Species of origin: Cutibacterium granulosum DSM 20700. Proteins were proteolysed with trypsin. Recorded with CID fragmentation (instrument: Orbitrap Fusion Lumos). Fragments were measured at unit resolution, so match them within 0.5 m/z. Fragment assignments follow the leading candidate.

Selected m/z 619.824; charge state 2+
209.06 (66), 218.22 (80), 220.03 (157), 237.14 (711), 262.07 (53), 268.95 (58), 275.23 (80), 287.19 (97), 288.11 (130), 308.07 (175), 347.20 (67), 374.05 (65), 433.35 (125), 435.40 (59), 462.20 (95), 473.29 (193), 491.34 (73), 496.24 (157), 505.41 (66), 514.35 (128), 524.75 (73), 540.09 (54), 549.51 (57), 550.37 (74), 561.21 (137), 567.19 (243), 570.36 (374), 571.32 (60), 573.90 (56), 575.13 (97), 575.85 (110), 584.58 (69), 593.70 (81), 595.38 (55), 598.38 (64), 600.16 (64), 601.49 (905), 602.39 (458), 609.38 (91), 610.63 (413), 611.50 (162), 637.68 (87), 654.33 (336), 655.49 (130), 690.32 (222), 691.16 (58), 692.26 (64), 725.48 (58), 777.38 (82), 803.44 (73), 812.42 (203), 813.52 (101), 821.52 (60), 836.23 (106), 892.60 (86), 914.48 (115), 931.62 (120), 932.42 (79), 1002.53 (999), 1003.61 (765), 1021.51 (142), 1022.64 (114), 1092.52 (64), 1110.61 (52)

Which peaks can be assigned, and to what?
m/z 218.22: y2
m/z 347.20: y3
m/z 462.20: y4
m/z 561.21: y5
m/z 690.32: y6
m/z 803.44: y7
m/z 931.62: y8
m/z 1002.53: y9
m/z 570.36: y10++
m/z 237.14: b2
m/z 308.07: b3
m/z 777.38: b7
m/z 892.60: b8
m/z 1021.51: b9
m/z 1092.52: b10
m/z 914.48: y8-NH3
m/z 209.06: a2
m/z 610.63: precursor-H2O++
m/z 691.16: y6 isotope
m/z 1003.61: y9 isotope
m/z 1022.64: b9 isotope

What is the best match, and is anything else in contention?
VHAQLEVDEAK
Match confidence: firm, 99%